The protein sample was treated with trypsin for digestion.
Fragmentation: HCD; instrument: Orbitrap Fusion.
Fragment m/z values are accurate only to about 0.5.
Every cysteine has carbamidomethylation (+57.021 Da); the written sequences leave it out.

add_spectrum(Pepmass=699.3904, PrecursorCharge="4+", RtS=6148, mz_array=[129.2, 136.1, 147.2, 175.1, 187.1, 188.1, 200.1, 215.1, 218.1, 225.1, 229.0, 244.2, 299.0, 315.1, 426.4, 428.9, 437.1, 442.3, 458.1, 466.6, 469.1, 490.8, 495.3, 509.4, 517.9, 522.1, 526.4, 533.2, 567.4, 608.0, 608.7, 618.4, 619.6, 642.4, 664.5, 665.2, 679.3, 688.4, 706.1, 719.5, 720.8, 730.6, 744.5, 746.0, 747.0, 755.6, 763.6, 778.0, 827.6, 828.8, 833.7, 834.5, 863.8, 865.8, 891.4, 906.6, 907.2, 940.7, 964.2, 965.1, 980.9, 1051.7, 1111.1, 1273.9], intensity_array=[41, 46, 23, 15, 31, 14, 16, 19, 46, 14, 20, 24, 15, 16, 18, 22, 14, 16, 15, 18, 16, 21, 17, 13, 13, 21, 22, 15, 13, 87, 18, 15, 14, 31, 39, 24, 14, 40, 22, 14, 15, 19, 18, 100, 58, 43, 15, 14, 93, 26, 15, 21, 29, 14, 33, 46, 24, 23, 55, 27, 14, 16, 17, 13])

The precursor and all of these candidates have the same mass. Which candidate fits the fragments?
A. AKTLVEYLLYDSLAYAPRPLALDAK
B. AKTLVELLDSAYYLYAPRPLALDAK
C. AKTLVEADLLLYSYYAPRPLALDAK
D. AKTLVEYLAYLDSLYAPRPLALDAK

It is B, AKTLVELLDSAYYLYAPRPLALDAK. For the b and y ions, the match counts are 15 for A, 17 for B, 13 for C and 13 for D.

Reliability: 0.99
Assigned peaks:
  129.2 y1-H2O
  136.1 Imm-Y
  147.2 y1
  200.1 b2 or y2-H2O
  218.1 y2
  442.3 y8²⁺
  526.4 y10²⁺
  608.0 y11²⁺
  642.4 b6
  664.5 y12²⁺
  746.0 y13²⁺
  755.6 b7
  827.6 y14²⁺
  906.6 y16²⁺
  964.2 y17²⁺
  980.9 y9
  1051.7 y10